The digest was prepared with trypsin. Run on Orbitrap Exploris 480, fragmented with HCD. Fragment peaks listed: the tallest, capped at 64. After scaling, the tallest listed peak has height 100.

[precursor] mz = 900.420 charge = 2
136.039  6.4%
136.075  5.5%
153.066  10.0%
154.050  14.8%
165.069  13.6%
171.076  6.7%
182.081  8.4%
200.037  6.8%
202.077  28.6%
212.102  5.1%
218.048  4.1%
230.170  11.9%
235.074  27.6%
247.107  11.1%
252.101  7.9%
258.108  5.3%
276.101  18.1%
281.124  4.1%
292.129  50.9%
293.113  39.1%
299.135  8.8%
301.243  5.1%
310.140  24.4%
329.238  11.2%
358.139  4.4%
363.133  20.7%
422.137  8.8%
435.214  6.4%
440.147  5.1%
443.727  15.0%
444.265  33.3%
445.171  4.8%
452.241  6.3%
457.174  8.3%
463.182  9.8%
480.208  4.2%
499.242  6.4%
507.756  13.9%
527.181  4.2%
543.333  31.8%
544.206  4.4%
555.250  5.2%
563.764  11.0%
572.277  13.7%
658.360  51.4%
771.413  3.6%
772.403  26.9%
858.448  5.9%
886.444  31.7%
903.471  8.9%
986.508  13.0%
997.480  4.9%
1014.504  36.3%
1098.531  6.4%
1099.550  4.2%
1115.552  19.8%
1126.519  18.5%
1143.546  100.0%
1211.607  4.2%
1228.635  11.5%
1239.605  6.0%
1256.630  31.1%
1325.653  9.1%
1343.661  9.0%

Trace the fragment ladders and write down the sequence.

The precursor, m/z 900.420 with charge state 2+, has neutral mass 1798.825 Da.

y ions read from the C-terminal end; the starting point is water plus a proton (19.018):
y1 182.081: +163.063 = Y
y2 310.140: +128.059 = Q
y3 457.174: +147.034 = M(+15.99)
y4 544.206: +87.032 = S
Remainder from the last y ion to MH+: 1255.63 = an unresolved gap

The b ladder begins at 1.007 (a proton) and is read from the N-terminus:
b1 329.238: +328.231 = V with the terminal +229.16
b2 444.265: +115.027 = D
b3 543.333: +99.068 = V
b4 658.360: +115.027 = D
b5 772.403: +114.043 = N
b6 886.444: +114.041 = N
b7 1014.504: +128.060 = Q
b8 1143.546: +129.042 = E
b9 1256.630: +113.084 = L/I
b10 1343.661: +87.031 = S
The whole peptide (MH+ - H2O) lies 438.16 above the last b ion, matching an unresolved gap

The match is the peptide (tmt)-VDVDNNQEISM(ox)QY. Its calculated mass is 1798.825 Da. The steps do not tell L from I, so the letters chosen there are not shown by the ladders.

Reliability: 0.99
Peak identities:
* 1143.546 = b8
* 658.360 = b4
* 292.129 = y2-H2O
* 293.113 = y2-NH3
* 1014.504 = b7
* 444.265 = b2
* 543.333 = b3
* 886.444 = b6
* 1256.630 = b9
* 235.074 = internal SM(ox)
* 772.403 = b5
* 310.140 = y2
* 363.133 = internal SM(ox)Q
* 1115.552 = a8
* 1126.519 = b8-NH3
* 276.101 = internal M(ox)Q
* 986.508 = a7
* 230.170 = intact tag
* 1228.635 = a9
* 329.238 = b1
* 1325.653 = b10-H2O
* 1343.661 = b10
* 182.081 = y1
* 457.174 = y3
* 1239.605 = b9-NH3
* 858.448 = a6
* 136.075 = Y immonium
* 258.108 = internal QE
* 440.147 = y3-NH3
* 301.243 = a1
* 997.480 = b7-NH3
* 544.206 = y4
* 527.181 = y4-NH3
* 480.208 = y4-CH4SO